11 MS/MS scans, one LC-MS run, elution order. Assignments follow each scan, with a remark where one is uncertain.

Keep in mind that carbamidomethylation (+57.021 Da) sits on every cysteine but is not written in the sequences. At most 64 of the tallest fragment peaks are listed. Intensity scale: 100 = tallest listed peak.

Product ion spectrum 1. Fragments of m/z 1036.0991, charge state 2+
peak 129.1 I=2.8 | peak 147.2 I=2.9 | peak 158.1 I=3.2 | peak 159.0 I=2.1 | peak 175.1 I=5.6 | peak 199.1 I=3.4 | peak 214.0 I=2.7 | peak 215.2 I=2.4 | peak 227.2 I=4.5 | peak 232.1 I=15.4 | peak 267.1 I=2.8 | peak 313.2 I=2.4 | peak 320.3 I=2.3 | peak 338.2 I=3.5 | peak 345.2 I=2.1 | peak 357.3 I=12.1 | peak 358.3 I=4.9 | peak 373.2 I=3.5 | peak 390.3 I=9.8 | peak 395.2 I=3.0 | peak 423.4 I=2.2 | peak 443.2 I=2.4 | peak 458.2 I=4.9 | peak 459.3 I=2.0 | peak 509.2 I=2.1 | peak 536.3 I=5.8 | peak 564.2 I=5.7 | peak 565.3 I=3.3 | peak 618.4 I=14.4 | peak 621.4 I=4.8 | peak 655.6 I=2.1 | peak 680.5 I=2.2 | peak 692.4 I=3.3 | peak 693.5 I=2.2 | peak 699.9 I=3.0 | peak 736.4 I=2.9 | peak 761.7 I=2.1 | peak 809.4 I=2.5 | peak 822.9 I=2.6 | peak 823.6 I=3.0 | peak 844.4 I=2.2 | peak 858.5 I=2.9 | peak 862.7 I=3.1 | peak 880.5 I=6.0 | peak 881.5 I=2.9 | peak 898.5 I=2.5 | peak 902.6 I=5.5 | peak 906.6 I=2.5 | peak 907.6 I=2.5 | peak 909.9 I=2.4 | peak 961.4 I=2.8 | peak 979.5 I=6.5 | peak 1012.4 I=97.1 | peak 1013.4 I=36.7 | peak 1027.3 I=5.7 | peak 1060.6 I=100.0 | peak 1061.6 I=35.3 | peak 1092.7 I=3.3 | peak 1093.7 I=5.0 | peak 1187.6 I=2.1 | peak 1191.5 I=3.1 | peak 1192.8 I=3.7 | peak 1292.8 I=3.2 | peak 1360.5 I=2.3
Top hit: IIAEHGASTVLVVSHVTPIK (highly likely, 90%)
Ions assigned: 129.1: y1-H2O; 147.2: y1; 199.1: a2; 227.2: b2; 357.3: y3; 458.2: y4; 459.3: y4 isotope; 536.3: a5; 564.2: b5; 621.4: b6; 692.4: b7; 961.4: b10-H2O; 1292.8: y12

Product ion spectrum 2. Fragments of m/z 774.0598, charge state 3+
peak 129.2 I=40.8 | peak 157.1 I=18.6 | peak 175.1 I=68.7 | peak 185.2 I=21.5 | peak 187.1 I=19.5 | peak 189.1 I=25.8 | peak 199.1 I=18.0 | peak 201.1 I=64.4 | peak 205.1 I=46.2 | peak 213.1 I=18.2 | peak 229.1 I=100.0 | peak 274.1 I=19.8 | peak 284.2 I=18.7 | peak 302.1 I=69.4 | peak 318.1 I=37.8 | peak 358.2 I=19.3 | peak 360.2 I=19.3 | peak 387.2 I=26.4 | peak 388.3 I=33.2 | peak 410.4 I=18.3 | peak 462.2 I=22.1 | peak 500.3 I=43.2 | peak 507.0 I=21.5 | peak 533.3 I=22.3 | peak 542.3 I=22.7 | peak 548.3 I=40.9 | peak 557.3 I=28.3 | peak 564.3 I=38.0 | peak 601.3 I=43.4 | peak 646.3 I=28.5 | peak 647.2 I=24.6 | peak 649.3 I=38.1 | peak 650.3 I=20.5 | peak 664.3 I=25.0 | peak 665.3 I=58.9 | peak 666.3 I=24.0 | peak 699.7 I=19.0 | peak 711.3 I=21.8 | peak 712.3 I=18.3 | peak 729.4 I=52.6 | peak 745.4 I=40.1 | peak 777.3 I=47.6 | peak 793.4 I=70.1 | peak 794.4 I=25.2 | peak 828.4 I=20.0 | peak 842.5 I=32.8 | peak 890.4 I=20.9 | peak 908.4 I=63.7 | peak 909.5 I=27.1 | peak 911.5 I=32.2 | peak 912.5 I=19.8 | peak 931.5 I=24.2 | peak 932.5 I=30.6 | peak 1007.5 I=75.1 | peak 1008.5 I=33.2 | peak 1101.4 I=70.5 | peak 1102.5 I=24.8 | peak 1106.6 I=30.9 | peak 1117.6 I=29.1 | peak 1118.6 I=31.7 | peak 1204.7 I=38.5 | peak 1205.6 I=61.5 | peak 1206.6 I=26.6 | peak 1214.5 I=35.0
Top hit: GMLLAAEKLDAETALQTGM(ox)ANR (more likely than not, 75%) or GM(ox)LLAAEKLDAETALQTGMANR (less likely, 15%)
Ions assigned under the best match: 157.1: y1-H2O; 175.1: y1; 189.1: b2; 274.1: a3; 284.2: b3-H2O; 302.1: b3; 360.2: y3; 387.2: a4; 557.3: b6 or b11++; 564.3: y5; 665.3: y6; 666.3: y6 isotope; 711.3: y20+++; 793.4: y7; 794.4: y7 isotope; 828.4: b16++; 1007.5: b20-H2O++

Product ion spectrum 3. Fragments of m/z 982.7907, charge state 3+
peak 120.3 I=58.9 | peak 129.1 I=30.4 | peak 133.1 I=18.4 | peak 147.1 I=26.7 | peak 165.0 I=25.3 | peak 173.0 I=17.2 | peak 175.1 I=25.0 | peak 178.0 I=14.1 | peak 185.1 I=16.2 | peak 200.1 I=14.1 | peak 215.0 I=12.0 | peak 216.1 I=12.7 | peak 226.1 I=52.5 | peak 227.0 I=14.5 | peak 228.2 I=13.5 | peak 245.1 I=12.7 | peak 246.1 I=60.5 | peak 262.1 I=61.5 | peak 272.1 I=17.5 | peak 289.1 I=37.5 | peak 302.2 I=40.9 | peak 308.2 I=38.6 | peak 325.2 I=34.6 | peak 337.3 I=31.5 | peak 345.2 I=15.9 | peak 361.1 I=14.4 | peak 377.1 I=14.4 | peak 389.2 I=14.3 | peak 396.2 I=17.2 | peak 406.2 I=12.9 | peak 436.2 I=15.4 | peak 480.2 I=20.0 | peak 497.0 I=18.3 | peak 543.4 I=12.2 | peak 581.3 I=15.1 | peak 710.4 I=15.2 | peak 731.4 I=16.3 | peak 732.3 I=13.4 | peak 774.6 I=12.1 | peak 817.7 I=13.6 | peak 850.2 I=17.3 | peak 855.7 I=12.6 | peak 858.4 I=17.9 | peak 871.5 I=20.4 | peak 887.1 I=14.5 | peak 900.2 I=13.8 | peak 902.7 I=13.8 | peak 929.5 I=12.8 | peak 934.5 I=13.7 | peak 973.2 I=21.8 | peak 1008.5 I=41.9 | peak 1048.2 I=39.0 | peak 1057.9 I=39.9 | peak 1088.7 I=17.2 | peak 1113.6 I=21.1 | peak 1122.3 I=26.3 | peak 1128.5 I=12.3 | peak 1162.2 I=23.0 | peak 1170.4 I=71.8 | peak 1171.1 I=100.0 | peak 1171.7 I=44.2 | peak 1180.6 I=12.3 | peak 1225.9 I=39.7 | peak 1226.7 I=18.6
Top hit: ATFCQPQVASFGLTEEQARDEGYDVK (highly likely, 90%)
Ions assigned: 120.3: immonium F; 129.1: y1-H2O; 147.1: y1; 173.0: b2; 246.1: y2; 302.2: b3-H2O; 361.1: y3; 480.2: b4; 581.3: y5; 710.4: y6; 855.7: y15++; 1057.9: y19++; 1170.4: y21++; 1180.6: y10

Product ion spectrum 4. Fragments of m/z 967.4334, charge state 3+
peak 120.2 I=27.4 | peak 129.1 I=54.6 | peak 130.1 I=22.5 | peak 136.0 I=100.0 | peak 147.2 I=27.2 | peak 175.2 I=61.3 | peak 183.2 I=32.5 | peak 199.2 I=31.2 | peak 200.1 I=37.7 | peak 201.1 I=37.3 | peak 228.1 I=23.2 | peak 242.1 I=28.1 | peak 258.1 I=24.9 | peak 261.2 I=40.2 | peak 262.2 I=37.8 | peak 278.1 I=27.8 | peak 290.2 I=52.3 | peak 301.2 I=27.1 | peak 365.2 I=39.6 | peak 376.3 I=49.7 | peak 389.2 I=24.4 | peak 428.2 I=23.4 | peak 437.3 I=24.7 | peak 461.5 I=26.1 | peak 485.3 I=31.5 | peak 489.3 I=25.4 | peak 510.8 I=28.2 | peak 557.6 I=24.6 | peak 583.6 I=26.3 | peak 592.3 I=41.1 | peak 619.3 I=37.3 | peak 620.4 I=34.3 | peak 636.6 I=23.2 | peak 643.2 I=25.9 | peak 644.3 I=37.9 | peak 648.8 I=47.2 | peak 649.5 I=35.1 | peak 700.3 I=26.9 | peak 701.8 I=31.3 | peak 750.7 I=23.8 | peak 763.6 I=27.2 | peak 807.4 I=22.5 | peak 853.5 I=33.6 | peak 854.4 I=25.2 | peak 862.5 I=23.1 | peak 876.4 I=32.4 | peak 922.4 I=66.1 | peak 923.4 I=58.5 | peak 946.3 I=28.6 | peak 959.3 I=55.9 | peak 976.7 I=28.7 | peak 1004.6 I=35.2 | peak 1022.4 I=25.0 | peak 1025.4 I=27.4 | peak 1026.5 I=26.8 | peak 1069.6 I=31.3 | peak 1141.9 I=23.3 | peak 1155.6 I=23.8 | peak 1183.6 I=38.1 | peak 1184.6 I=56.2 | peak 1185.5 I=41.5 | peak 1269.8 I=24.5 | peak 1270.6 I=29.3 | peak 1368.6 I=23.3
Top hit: RSAESLYDFNLATYDEGDSFDQSAAK (almost certain, 99%)
Ions assigned: 120.2: immonium F; 129.1: a1 or y1-H2O; 136.0: immonium Y; 147.2: y1; 200.1: y2-H2O; 376.3: y4; 592.3: b10++; 619.3: y6; 644.3: b6; 648.8: b11++; 807.4: b7; 853.5: y8; 922.4: b8; 1025.4: y10; 1069.6: b9; 1141.9: b20++; 1155.6: a10; 1183.6: b10; 1368.6: b25-H2O++

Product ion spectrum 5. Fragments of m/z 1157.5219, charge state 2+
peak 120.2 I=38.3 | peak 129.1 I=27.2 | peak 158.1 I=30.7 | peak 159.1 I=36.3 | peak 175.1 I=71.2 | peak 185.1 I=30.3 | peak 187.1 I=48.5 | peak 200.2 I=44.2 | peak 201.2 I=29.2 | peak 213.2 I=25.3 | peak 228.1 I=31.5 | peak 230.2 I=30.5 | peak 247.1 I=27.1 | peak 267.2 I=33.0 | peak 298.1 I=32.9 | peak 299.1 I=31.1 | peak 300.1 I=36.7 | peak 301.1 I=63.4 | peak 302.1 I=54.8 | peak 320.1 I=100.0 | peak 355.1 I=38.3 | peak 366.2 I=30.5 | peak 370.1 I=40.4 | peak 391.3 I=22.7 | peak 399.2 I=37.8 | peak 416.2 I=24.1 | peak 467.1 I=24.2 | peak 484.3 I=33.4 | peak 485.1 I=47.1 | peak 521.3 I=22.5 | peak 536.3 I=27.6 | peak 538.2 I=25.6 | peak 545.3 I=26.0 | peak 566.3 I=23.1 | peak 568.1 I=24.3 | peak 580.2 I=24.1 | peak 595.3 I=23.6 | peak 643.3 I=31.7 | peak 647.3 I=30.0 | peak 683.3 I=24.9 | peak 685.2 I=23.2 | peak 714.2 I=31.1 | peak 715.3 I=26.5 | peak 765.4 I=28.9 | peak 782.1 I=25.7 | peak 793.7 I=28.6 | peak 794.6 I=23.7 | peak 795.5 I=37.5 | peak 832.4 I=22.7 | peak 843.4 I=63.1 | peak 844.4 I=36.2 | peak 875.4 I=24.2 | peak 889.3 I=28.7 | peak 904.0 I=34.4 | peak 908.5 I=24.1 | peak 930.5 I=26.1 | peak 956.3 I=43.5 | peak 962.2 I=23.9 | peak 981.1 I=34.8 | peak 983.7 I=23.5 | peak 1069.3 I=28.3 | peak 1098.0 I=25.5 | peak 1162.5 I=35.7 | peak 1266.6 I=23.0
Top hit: DGFVFGEAGAM(ox)M(ox)IIETEEHAK (almost certain, 99%)
Ions assigned: 120.2: immonium F; 129.1: y1-H2O; 200.2: y2-H2O; 320.1: b3; 355.1: y3; 467.1: y4-NH3; 484.3: y4; 538.2: a5; 566.3: b5; 595.3: a6 or y5-H2O; 714.2: y6; 782.1: y14++; 843.4: y7; 844.4: y7 isotope; 956.3: y8; 1069.3: y9

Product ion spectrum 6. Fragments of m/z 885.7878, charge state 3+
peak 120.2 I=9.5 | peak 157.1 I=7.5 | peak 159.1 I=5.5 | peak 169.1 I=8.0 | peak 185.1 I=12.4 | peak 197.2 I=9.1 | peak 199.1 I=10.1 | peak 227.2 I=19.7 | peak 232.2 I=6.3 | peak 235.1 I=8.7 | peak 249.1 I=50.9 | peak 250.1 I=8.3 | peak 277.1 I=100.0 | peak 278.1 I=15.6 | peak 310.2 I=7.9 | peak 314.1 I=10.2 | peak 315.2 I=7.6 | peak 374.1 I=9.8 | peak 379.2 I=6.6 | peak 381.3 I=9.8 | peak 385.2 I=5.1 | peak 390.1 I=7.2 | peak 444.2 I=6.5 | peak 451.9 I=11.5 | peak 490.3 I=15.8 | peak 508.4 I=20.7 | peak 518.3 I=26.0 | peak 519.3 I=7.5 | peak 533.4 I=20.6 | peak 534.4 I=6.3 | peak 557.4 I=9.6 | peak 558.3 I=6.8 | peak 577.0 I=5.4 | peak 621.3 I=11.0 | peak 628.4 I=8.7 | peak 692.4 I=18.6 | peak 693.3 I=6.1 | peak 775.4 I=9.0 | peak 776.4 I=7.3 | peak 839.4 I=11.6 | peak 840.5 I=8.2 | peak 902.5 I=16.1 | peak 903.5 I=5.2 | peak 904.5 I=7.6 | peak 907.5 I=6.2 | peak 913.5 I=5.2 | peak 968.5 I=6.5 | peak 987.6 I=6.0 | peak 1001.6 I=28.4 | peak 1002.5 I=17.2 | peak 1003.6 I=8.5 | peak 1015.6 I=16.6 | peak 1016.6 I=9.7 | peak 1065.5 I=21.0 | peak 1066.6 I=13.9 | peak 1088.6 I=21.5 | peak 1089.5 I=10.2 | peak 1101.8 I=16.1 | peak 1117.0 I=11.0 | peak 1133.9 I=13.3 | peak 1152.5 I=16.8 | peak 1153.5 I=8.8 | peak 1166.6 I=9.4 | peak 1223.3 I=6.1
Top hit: FEIPVIAHPTDALVSPEFAIEM(ox)GR (almost certain, 99%)
Ions assigned: 157.1: y1-H2O; 232.2: y2; 249.1: a2; 277.1: b2; 379.2: y3; 390.1: b3; 490.3: y4-H2O; 508.4: y4; 533.4: y9++; 577.0: y10++; 621.3: y5; 692.4: y6; 693.3: y6 isotope; 839.4: y7; 907.5: b8; 968.5: y8; 1065.5: y9; 1066.6: y9 isotope; 1133.9: y21++; 1152.5: y10; 1153.5: y10 isotope

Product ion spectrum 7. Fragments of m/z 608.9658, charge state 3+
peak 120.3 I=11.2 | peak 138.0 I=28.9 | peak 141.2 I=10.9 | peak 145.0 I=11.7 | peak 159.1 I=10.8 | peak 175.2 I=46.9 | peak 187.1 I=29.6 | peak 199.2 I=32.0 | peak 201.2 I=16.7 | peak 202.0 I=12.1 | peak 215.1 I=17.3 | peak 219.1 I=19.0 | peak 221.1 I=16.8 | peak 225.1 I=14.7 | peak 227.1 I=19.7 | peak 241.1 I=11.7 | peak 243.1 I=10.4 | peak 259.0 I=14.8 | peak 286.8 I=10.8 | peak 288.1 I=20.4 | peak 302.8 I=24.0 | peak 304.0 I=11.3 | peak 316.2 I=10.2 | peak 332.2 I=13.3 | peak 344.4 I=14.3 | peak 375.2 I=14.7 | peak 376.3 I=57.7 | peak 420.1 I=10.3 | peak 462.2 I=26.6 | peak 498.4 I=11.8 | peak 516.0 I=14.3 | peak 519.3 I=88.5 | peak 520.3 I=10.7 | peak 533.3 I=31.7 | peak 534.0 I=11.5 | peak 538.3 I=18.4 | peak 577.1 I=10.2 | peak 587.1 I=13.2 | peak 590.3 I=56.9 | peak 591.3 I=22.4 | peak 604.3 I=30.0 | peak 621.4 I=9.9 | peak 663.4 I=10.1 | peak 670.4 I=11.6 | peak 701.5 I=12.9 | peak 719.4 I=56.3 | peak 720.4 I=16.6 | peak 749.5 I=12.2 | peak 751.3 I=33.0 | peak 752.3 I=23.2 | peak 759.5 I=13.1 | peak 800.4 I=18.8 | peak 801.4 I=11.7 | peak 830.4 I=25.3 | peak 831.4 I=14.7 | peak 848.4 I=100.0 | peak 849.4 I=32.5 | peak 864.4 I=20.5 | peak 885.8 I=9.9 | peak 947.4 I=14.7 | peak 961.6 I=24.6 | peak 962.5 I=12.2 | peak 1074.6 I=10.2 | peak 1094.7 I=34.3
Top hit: AM(ox)SNIAM(ox)LLEEAGSSLR (almost certain, 99%)
Ions assigned: 175.2: y1; 219.1: b2; 288.1: y2 or b3-H2O; 375.2: y3; 376.3: b7++; 420.1: b4; 462.2: y4; 519.3: y5; 520.3: y5 isotope; 533.3: b5; 590.3: y6; 591.3: y6 isotope; 604.3: b6; 719.4: y7; 720.4: y7 isotope; 751.3: b7; 848.4: y8; 849.4: y8 isotope; 864.4: b8; 961.6: y9; 962.5: y9 isotope; 1074.6: y10

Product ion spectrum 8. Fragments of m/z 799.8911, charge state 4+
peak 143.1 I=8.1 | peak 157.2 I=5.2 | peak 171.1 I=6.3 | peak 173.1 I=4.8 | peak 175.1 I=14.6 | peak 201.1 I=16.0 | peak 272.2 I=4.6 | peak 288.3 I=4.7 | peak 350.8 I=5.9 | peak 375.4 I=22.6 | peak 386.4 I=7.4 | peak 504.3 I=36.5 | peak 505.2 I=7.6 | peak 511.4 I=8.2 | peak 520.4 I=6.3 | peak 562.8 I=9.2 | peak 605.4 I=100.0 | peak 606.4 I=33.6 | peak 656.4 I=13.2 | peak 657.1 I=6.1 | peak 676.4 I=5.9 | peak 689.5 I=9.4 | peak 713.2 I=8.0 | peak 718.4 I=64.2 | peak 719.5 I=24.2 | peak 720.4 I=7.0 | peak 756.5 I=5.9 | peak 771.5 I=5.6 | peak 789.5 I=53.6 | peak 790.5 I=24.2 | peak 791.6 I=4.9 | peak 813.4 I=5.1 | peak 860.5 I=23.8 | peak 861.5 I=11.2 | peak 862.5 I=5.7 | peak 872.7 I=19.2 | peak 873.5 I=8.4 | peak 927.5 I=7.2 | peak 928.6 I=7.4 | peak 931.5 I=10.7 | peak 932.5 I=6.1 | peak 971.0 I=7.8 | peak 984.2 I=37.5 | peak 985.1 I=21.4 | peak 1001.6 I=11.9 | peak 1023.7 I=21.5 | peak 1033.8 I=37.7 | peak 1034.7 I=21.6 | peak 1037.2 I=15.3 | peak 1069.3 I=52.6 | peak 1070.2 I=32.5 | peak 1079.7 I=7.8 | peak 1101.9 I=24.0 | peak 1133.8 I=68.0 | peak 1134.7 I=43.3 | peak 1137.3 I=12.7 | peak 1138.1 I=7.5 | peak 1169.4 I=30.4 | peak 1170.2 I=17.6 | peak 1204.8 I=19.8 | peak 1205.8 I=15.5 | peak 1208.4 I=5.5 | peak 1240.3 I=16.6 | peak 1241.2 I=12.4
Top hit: LGDGPVHM(ox)DTLGEDVREEVAEAAALTESLR (almost certain, 99%)
Ions assigned: 143.1: a2; 157.2: y1-H2O; 171.1: b2; 175.1: y1; 288.3: y2; 375.4: y3; 504.3: y4; 505.2: y4 isotope; 520.4: b10++; 605.4: y5; 606.4: y5 isotope; 656.4: b18+++; 676.4: b7; 689.5: b19+++; 718.4: y6; 719.5: y6 isotope; 771.5: y7-H2O; 789.5: y7; 790.5: y7 isotope; 860.5: y8; 861.5: y8 isotope; 872.7: y16++; 931.5: y9; 932.5: y9 isotope; 984.2: b18++; 1033.8: b19++; 1069.3: b20++; 1079.7: y20++; 1133.8: b21++; 1169.4: b22++; 1204.8: b23++; 1240.3: b24++

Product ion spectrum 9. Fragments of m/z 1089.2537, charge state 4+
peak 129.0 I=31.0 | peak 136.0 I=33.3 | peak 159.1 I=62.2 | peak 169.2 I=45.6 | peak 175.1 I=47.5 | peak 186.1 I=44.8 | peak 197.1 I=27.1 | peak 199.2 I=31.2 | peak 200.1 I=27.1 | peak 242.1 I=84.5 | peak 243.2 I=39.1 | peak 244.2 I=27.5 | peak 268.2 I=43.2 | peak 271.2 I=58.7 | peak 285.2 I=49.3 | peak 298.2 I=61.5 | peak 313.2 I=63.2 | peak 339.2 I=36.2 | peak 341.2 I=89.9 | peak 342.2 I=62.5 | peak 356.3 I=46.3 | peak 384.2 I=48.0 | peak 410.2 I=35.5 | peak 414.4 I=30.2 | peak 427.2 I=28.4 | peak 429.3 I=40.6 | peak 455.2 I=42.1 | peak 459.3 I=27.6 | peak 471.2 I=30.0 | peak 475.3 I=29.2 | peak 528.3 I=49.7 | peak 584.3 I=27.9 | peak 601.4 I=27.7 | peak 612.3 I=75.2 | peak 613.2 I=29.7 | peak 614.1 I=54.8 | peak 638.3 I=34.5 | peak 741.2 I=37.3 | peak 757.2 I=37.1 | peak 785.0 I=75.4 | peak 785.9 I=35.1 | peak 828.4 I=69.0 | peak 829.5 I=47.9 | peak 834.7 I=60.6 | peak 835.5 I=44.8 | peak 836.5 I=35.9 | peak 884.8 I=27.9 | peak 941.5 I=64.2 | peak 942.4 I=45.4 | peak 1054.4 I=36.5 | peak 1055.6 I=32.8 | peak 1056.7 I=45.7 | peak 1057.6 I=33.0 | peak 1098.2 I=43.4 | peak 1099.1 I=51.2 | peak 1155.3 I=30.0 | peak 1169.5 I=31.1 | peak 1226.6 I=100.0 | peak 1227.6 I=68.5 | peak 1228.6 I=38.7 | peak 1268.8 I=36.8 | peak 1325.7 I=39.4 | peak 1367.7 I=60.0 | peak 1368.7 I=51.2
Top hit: AGIAAAEYAQNHNFVDMPENPAEM(ox)VVGWVGDILSEHGNER (more likely than not, 65%) or AGIAAAEYAQNHNFVDM(ox)PENPAEMVVGWVGDILSEHGNER (less likely, 30%)
Ions assigned under the best match: 129.0: b2; 136.0: immonium Y; 159.1: immonium W; 175.1: y1; 242.1: b3; 313.2: b4; 384.2: b5; 427.2: a6; 455.2: b6; 475.3: y4; 584.3: b7; 612.3: y5; 613.2: y5 isotope; 741.2: y6; 785.0: y14++; 828.4: y7; 941.5: y8; 942.4: y8 isotope; 1054.4: y9; 1099.1: y29+++; 1169.5: y10; 1226.6: y11; 1325.7: y12

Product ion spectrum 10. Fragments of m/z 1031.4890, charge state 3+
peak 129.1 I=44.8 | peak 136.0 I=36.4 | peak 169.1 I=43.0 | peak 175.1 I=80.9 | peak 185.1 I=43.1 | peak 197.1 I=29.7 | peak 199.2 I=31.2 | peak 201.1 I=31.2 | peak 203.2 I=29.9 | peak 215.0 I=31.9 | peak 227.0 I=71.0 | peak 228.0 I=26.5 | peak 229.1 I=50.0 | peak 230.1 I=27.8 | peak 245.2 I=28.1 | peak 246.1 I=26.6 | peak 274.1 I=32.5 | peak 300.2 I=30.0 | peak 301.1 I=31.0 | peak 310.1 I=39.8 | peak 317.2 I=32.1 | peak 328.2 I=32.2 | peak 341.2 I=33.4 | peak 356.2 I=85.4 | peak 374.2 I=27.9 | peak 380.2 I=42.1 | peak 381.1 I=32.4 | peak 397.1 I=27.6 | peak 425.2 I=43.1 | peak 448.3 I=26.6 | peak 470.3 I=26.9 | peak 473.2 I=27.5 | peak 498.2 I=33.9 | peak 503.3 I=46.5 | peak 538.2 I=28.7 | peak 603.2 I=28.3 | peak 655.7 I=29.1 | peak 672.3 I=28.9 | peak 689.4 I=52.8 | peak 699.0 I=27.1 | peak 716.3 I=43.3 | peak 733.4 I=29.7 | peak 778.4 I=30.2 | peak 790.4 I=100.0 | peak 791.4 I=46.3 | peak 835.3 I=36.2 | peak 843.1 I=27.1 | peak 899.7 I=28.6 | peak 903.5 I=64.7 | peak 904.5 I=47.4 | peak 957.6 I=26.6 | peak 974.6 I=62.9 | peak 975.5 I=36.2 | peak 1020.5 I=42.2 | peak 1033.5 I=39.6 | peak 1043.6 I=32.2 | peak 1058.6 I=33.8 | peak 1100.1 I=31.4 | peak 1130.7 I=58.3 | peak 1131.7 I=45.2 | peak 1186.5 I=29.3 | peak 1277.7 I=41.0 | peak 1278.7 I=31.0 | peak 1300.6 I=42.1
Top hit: LHEPFEAM(ox)TIDCPEEFVGAITQLMAAR (highly likely, 90%)
Ions assigned: 175.1: y1; 246.1: y2; 317.2: y3; 380.2: b3; 448.3: y4; 689.4: y6; 790.4: y7; 791.4: y7 isotope; 899.7: b15-H2O++; 903.5: y8; 904.5: y8 isotope; 957.6: y9-NH3; 974.6: y9; 975.5: y9 isotope; 1130.7: y11; 1131.7: y11 isotope; 1277.7: y12; 1278.7: y12 isotope; 1300.6: b11

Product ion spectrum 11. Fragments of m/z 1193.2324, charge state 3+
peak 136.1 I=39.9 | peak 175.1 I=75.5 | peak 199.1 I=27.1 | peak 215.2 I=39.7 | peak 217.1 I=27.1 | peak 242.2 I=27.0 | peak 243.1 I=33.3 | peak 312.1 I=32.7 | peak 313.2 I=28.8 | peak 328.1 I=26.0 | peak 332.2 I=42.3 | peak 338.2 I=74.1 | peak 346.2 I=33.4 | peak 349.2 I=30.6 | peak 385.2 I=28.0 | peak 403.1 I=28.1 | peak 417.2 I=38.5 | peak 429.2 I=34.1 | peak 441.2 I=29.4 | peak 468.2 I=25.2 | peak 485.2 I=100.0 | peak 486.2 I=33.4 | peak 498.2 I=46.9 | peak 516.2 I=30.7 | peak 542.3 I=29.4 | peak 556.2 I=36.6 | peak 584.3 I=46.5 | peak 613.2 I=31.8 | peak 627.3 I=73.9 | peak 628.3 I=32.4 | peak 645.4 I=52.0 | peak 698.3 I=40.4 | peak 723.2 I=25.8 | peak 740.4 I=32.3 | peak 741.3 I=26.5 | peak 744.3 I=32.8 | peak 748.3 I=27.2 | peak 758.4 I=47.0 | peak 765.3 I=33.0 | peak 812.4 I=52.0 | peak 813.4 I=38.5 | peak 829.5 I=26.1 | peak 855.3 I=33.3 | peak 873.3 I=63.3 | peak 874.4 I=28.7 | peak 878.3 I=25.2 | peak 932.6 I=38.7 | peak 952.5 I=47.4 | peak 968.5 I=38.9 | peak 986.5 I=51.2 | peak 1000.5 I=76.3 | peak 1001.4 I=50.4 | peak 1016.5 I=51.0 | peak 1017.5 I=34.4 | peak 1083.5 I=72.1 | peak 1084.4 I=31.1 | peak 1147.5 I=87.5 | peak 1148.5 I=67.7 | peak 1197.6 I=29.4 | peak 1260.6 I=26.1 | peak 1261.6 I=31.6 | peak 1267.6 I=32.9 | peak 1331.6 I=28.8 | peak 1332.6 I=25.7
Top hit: EISEDALDILSEEAYNAALGAAAIM(ox)GMNNVFYR (about even, 45%) or EISEDALDILSEEAYNAALGAAAIMGM(ox)NNVFYR (about even, 45%)
Ions assigned under the best match: 136.1: immonium Y; 175.1: y1; 215.2: a2; 243.1: b2; 338.2: y2; 441.2: b4-H2O; 468.2: y3-NH3; 485.2: y3; 486.2: y3 isotope; 556.2: b5-H2O; 584.3: y4; 627.3: b6-H2O; 628.3: b6-H2O isotope; 645.4: b6; 698.3: y5; 740.4: b7-H2O; 758.4: b7; 812.4: y6; 855.3: b8-H2O; 873.3: b8; 874.4: b8 isotope; 932.6: b17++; 986.5: b9; 1000.5: y8; 1001.4: y8 isotope; 1147.5: y9; 1148.5: y9 isotope; 1260.6: y10; 1331.6: y11; 1332.6: y11 isotope

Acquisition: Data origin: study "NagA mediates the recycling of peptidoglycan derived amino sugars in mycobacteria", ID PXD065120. organism=Mycolicibacterium smegmatis. Digest: trypsin. Instrument = Orbitrap Fusion. The fragment scans are low resolution (about ±0.5 m/z).